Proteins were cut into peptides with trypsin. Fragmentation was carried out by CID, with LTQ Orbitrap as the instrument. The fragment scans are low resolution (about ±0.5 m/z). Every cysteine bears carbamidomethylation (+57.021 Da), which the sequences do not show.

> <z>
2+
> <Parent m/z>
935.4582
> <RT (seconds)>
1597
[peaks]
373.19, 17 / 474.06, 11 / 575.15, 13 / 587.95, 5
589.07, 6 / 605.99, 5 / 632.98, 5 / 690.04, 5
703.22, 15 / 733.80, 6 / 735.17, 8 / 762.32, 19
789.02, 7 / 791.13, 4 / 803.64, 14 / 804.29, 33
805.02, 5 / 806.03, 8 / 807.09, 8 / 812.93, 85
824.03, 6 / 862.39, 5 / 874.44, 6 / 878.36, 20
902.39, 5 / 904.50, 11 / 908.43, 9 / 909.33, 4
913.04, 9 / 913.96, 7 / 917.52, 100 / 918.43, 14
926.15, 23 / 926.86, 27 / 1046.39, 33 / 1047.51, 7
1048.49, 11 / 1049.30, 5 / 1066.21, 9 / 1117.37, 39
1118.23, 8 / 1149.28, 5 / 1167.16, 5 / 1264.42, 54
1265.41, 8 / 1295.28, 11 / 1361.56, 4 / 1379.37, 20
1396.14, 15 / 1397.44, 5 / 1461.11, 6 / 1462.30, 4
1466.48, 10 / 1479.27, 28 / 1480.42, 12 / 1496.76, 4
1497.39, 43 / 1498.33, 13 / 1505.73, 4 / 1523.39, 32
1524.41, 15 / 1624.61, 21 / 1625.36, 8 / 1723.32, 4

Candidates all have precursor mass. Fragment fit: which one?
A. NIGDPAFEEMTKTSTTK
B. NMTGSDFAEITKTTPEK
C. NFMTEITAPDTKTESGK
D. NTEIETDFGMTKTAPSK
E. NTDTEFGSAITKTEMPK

Final answer: B, NMTGSDFAEITKTTPEK.

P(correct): 0.99
Labelled peaks:
- 373.19: y3
- 575.15: y5
- 703.22: y6
- 804.29: y7
- 917.52: y8
- 1046.39: y9
- 1117.37: y10
- 1264.42: y11
- 632.98: y11(2+)
- 1466.48: y13
- 733.80: y13(2+)
- 1523.39: y14
- 762.32: y14(2+)
- 1624.61: y15
- 812.93: y15(2+)
- 878.36: y16(2+)
- 605.99: b6
- 824.03: b8
- 1066.21: b10
- 1167.16: b11
- 1295.28: b12
- 1497.39: b14
- 862.39: b16(2+)
- 1361.56: y12-18
- 1505.73: y14-18
- 587.95: b6-18
- 589.07: b6-17
- 735.17: b7-18
- 806.03: b8-18
- 807.09: b8-17
- 1149.28: b11-18
- 474.06: y4 or b5-17
- 1379.37: y12 or b13-17
- 926.15: precursor-18(2+)
- 918.43: y8 iso1
- 1047.51: y9 iso1
- 1118.23: y10 iso1
- 1265.41: y11 iso1
- 1498.33: b14 iso1
- 1524.41: y14 iso1